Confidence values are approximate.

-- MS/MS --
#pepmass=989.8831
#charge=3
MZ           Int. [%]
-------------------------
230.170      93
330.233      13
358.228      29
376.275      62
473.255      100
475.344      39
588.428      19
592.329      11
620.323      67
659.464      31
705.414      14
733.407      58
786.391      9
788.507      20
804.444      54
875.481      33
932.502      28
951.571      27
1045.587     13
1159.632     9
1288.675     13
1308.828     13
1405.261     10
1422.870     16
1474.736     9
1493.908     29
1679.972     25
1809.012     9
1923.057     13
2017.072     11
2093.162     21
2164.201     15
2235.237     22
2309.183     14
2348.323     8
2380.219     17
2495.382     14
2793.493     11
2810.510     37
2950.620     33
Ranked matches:
  [TMT6plex]-QDFIAAGLNEGEANK[TMT6plex]YEAIVK[TMT6plex] (confidence 0.99)
Calculated monoisotopic mass: 2966.6322 Da; Precursor mass error: -1.6 ppm; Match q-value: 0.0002; Protein: Type VII secretion system accessory factor EsaA (esaA, Q99WU3); Taxon: Staphylococcus aureus; Neutral mass: 2966.627 Da; Order taken from the database: G11-E12
Interpreted peaks: 473.26 b2, 230.17 tag ion, 620.32 b3, 376.28 y1, 733.41 b4, 804.44 b5, 475.34 y2, 875.48 b6, 659.46 y4, 358.23 b1, 1493.91 y9, 932.50 b7, 951.57 y6, 1679.97 y11, 2235.24 y17, 2093.16 y15, 788.51 y5, 588.43 y3, 2380.22 b18, 1422.87 y8, 2164.20 y16, 705.41 a4, 2309.18 b17, 2495.38 y19, 1288.68 b10, 1045.59 b8, 1923.06 y13, 330.23 y4(2+), 1308.83 y7, 592.33 a3, 2017.07 b15, 1474.74 b12, 1159.63 b9, 1809.01 y12, 2348.32 y18

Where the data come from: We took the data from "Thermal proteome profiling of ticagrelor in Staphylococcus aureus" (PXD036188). The sample material stems from Staphylococcus aureus. Experimental condition: tmt mix: ticagrelor doses and temperatures (2D thermal proteome profiling). Digestion enzyme: trypsin. The mass spectrometer used for acquisition was Q Exactive.